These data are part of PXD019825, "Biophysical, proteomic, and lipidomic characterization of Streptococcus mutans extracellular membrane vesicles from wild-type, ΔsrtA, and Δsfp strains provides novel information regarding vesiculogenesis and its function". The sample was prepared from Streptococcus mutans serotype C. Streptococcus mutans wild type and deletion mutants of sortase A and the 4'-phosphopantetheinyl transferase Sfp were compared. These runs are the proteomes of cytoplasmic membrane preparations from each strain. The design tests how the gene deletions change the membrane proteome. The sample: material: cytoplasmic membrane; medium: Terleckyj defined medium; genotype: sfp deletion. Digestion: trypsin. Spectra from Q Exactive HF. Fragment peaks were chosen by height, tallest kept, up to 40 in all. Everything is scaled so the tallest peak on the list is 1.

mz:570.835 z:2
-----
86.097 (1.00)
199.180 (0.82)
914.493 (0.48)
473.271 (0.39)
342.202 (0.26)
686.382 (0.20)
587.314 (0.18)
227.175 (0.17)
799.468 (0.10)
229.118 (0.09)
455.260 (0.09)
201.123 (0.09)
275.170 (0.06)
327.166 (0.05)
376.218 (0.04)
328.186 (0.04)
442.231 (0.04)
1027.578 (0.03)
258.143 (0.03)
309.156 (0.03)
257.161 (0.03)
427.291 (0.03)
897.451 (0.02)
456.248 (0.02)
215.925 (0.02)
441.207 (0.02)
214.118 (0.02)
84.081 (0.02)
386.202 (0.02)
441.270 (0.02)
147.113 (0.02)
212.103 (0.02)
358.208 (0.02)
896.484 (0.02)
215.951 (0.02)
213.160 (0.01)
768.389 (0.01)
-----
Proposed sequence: LIDIVNPTQK (99%)
PTMs: none
Calculated mass: 1139.6550 Da
Matched intensity: 97%
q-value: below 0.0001
From protein: Small ribosomal subunit protein uS10 (rpsJ, P48853)
Residues: 73-82
Organism: Streptococcus mutans
Precursor neutral mass: 1139.655 Da
Stretches of unproven order: none
Peak annotations: 84.081 = imm(K-17), 86.097 = imm(L/I), 147.113 = y1, 199.180 = a2, 201.123 = int. ID-28, 212.103 = int. NP, 213.160 = int. IV, 214.118 = int. VN, 227.175 = b2, 229.118 = int. ID, 257.161 = y2-18, 258.143 = y2-17, 275.170 = y2, 309.156 = int. PTQ-18, 327.166 = int. PTQ, 328.186 = int. DIV, 342.202 = b3, 358.208 = y3-18, 376.218 = y3, 441.207 = int. NPTQ, 441.270 = int. IDIV, 442.231 = int. DIVN, 455.260 = y4-18, 456.248 = y4-17, 473.271 = y4, 587.314 = y5, 686.382 = y6, 799.468 = y7, 896.484 = y8-18, 914.493 = y8, 1027.578 = y9